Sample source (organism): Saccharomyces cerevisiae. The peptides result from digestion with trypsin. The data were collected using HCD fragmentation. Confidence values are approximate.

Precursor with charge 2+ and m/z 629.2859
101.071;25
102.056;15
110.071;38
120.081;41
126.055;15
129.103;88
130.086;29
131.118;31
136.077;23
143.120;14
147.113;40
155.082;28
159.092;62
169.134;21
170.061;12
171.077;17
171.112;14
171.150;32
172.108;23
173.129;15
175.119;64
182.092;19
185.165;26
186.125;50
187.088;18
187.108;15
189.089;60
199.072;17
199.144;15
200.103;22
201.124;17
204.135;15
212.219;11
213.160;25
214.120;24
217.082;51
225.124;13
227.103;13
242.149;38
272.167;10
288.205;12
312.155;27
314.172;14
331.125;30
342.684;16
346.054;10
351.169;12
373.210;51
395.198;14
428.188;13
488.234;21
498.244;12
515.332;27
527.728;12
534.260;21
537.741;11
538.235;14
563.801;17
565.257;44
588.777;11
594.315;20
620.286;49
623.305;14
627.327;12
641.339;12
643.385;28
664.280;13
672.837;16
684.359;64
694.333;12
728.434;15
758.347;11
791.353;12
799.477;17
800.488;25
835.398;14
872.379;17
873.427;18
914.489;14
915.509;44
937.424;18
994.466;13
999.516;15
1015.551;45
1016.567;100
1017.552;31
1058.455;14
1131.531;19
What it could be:
1. QAWNTFDTM(+15.99)K, probability 99%
Elemental formula: C55H80N14O18S
Monoisotopic mass: 1256.5496 Da
Share of listed intensity explained: 24%
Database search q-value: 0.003
Protein: Mitochondrial 15S rRNA processing factor CCM1 (CCM1, P48237)
Taxon: Saccharomyces cerevisiae
Explained peaks:
147.113 y(1)
395.198 y(3)
758.347 y(6)
872.379 y(7)
1058.455 y(8)
565.257 y(9)^2
200.103 b(2)
129.103 y(1)-18
130.086 y(1)-17
428.188 y(7)-17^2
994.466 y(8)-64
182.092 b(2)-18
101.071 a(1)
172.108 a(2)
620.286 parent-18^2
120.081 Imm-F
159.092 Imm-W